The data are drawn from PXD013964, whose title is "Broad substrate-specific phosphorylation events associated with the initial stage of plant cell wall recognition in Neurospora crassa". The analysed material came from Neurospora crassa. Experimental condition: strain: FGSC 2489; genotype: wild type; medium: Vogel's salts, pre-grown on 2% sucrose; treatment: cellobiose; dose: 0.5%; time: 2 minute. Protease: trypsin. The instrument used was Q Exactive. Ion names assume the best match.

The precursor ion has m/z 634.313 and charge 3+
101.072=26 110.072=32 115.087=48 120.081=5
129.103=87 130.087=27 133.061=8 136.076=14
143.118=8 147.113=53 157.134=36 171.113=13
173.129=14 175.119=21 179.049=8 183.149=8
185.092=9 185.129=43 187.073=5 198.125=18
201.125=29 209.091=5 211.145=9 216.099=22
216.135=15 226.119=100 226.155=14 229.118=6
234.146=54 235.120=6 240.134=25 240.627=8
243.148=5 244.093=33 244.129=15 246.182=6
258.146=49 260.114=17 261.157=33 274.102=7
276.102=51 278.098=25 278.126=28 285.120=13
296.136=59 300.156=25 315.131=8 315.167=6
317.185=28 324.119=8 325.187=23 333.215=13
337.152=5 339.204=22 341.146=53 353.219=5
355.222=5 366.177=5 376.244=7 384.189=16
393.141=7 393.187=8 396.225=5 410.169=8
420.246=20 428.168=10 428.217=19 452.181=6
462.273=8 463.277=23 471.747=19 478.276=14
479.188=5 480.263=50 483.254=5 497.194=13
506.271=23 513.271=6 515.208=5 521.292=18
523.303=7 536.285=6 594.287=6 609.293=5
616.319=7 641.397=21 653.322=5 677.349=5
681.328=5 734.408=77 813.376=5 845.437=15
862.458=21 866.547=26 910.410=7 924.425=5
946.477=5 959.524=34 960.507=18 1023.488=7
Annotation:
101.07 immonium Q
129.10 y1-H2O
130.09 y1-NH3
147.11 y1
157.13 a2
185.13 b2
216.14 y2-H2O
234.15 y2
300.16 b3
315.13 ADQ internal
315.17 VNT internal
325.19 PQV internal
333.22 y3
341.15 DQP internal
420.25 y4
428.22 b4
471.75 y9-NH3 2+
480.26 y9 2+
515.21 PQDSS internal
521.29 y5
653.32 b6
734.41 y7
845.44 y8-NH3
862.46 y8
959.52 y9
Likeliest peptide: LADQPQDSSPQVNTSVSK [99%]
Mods: none | Theoretical neutral mass: 1899.9174 Da | Intensity explained: 39% | Backbone bonds with an ion: 12 of 17 | Protein: 3-isopropylmalate dehydratase (leu-2, Q7RZ87) | Residues: 519-536 | Protein's organism: Neurospora crassa | Residues whose order the peaks leave open: L1-A2, P5-Q6, D7-S9, V12-N13